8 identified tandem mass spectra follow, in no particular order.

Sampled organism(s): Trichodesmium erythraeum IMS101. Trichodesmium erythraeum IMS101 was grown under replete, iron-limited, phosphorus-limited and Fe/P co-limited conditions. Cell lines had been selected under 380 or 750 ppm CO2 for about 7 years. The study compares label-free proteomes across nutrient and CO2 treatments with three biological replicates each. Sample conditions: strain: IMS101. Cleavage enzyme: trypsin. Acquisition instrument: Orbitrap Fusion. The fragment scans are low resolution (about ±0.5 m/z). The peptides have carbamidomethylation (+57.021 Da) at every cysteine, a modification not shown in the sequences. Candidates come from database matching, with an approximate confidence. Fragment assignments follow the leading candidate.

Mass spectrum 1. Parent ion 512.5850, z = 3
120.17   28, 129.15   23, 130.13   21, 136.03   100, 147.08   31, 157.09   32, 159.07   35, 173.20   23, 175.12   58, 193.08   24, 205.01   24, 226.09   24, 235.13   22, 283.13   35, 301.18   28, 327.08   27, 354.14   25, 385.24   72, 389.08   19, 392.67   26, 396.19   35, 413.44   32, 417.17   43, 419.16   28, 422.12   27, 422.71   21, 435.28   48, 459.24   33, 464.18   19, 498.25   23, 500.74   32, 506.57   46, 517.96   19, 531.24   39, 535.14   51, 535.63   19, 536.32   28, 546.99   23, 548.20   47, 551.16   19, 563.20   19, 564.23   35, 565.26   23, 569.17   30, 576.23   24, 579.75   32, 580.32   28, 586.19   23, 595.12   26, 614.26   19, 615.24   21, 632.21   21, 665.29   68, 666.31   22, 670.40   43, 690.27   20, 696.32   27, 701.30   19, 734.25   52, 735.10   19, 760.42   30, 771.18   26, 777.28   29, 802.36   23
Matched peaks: 120.17 immonium F, 129.15 a1+, 157.09 y1-H2O+, 159.07 immonium W, 175.12 y1+, 417.17 y3-H2O+ or b9+++, 419.16 b3+, 435.28 y3+, 506.57 p-H2O+++, 548.20 b4+, 551.16 b8++, 564.23 y4+, 665.29 y5+, 666.31 y5+ isotope, 690.27 y10++, 734.25 b5+, 735.10 b5+ isotope, 802.36 y6+
Matches:
#1 RFDEWHTEFLR [99%]
Modified residues: none
Elemental formula: C71H98N20O19
Explained intensity: 33%

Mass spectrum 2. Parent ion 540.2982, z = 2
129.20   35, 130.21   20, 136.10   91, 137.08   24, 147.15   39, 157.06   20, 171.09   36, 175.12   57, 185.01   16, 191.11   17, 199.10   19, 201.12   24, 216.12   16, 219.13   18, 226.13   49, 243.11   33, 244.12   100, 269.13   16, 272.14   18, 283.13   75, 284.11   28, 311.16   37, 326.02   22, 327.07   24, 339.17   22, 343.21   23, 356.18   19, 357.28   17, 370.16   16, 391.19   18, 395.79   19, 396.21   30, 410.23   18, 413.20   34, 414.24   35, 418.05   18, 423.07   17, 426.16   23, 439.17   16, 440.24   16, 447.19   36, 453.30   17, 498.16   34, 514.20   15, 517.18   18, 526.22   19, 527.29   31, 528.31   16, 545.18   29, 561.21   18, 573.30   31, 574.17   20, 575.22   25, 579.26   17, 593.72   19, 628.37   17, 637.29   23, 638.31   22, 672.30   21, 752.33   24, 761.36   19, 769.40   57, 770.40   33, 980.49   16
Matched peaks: 136.10 immonium Y, 147.15 y1+, 226.13 y2-H2O+, 244.12 y2+, 283.13 a2+, 311.16 b2+, 339.17 y3-H2O+, 414.24 y4+, 527.29 y5+, 769.40 y7+, 770.40 y7+ isotope
Matches:
#1 FYNQIGLPK [99%]
Modified residues: none
Elemental formula: C52H78N12O13
Explained intensity: 32%

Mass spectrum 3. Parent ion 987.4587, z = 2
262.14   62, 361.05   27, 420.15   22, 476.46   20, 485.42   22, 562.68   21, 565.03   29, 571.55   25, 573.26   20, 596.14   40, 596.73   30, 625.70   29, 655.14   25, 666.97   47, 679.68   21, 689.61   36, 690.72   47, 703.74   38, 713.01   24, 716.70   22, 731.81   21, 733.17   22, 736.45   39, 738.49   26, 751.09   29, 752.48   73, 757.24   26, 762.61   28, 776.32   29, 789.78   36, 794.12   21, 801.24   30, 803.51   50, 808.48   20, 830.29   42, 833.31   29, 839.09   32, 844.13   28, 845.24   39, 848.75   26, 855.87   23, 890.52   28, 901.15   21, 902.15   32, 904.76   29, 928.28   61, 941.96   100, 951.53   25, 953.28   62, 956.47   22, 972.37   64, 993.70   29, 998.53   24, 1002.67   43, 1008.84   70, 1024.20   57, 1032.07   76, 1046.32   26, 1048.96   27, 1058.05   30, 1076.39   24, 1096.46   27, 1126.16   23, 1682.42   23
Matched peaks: 262.14 b2+, 485.42 y4-H2O+, 731.81 y12++, 736.45 b12++, 794.12 b13++, 998.53 b8+
Matches:
#1 FNYSETQQETKDDLQK [90%]
Modified residues: none
Elemental formula: C84H128N22O33
Explained intensity: 9%

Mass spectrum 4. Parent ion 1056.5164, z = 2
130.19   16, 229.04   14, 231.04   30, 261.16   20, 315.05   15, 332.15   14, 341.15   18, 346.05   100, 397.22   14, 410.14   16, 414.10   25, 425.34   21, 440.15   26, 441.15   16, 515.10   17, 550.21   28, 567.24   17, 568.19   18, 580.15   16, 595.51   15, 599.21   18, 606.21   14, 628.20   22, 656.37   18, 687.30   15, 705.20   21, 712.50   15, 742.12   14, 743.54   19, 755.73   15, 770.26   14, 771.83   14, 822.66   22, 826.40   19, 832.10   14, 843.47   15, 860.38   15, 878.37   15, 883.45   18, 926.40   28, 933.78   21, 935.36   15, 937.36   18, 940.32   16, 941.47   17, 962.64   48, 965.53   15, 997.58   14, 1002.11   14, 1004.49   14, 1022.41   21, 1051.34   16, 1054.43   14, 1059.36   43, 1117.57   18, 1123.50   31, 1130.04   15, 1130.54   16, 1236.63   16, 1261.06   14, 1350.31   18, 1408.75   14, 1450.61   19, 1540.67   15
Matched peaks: 231.04 b2+, 261.16 y2+, 332.15 y3+, 346.05 b3+, 550.21 y5+, 826.40 b9-H2O+, 926.40 b18++, 941.47 y18++, 1059.36 b11+, 1540.67 y15+
Matches:
#1 DDDLLSGGASQDKFIFAANK [90%]
Modified residues: none
Elemental formula: C92H142N24O33
Explained intensity: 25%

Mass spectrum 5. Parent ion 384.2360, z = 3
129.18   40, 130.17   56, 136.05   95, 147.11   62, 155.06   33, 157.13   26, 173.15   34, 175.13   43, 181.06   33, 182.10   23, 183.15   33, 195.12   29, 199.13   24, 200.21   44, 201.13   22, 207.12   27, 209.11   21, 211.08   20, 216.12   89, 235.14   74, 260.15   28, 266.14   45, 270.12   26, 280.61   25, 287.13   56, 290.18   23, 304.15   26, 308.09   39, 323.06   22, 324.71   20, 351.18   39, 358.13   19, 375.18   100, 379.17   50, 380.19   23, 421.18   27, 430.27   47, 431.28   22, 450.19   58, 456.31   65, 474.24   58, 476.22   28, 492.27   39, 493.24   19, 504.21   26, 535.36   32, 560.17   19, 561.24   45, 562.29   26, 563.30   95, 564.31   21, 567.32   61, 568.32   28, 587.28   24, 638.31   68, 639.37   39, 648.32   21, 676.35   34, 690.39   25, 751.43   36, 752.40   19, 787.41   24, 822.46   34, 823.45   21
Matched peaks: 147.11 y1+, 173.15 a2+, 260.15 y2+, 430.27 y4+, 476.22 y9++, 567.32 y5+, 568.32 y5+ isotope, 638.31 y6+, 751.43 y7+, 752.40 y7+ isotope, 822.46 y8+, 823.45 y8+ isotope
Matches:
#1 LSQAIAHGIIK [99%]
Modified residues: none
Elemental formula: C52H91N15O14
Explained intensity: 19%

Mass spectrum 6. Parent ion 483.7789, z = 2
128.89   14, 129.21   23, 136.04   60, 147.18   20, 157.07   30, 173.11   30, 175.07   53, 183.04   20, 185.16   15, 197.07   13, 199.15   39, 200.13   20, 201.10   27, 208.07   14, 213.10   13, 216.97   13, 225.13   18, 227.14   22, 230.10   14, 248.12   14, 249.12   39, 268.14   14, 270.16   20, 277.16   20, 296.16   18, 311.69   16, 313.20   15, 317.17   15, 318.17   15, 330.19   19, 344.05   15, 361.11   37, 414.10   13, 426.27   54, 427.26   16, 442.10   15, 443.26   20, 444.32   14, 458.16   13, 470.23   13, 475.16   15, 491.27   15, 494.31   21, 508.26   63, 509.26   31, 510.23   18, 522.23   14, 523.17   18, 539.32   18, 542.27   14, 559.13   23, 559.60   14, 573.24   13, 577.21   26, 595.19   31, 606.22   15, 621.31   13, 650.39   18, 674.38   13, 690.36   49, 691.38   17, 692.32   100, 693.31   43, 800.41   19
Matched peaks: 136.04 immonium Y, 147.18 y1+, 230.10 y2-H2O+, 248.12 y2+, 249.12 a2+, 277.16 b2+, 361.11 y3+, 577.21 y5+, 606.22 b5+, 690.36 y6+, 691.38 y6+ isotope
Matches:
#1 LYLSELTK [99%]
Modified residues: none
Elemental formula: C45H75N9O14
Explained intensity: 21%

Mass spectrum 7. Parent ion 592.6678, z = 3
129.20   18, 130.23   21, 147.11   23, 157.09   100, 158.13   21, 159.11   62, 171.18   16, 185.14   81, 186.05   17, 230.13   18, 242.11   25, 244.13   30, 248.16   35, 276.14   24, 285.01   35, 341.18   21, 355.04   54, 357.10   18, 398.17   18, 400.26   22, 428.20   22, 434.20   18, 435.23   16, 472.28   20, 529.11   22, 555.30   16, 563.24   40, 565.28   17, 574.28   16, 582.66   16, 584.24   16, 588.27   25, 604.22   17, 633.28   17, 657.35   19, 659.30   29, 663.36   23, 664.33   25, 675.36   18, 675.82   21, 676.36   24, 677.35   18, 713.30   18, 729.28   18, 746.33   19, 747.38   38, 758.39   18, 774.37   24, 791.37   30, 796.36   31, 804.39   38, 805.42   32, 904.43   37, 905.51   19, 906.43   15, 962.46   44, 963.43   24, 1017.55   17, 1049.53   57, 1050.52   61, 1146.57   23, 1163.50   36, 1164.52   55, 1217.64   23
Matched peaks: 147.11 y1+, 157.09 a2+, 185.14 b2+, 230.13 y2-H2O+, 248.16 y2+, 434.20 y4+, 555.30 y15+++, 574.28 y10++, 663.36 y6+, 747.38 y13++, 774.37 y7-NH3+, 791.37 y7+, 796.36 y14++, 904.43 y8+, 905.51 y8+ isotope, 1017.55 y9+, 1146.57 y10+, 1217.64 y11+
Matches:
#1 IAVFQAEILQTKADTK [99%]
Modified residues: none
Elemental formula: C80H134N20O25
Explained intensity: 32%

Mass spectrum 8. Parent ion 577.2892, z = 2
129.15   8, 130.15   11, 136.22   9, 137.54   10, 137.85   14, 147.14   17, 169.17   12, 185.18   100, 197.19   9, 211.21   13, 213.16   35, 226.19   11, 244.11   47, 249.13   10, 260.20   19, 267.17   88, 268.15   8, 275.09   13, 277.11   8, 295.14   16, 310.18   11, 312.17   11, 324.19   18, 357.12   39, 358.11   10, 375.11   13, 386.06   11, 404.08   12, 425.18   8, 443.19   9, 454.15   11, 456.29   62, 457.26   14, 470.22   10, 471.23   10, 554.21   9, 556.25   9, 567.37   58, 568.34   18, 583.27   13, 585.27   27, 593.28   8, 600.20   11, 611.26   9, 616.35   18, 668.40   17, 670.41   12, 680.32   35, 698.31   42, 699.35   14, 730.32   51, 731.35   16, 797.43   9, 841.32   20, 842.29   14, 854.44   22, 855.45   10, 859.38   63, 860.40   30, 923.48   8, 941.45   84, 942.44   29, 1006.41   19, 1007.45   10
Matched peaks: 129.15 y1-H2O+, 147.14 y1+, 260.20 y2+, 267.17 a2+, 277.11 b2-H2O+, 295.14 b2+, 456.29 y4+, 457.26 y4+ isotope, 616.35 y5+, 680.32 b5-H2O+, 698.31 b5+, 699.35 b5+ isotope, 730.32 y6+, 731.35 y6+ isotope, 859.38 y7+, 860.40 y7+ isotope, 1006.41 y8+
Matches:
#1 FFENCPVLK [99%]
Modified residues: only the fixed ones
Elemental formula: C54H80N12O14S
Explained intensity: 37%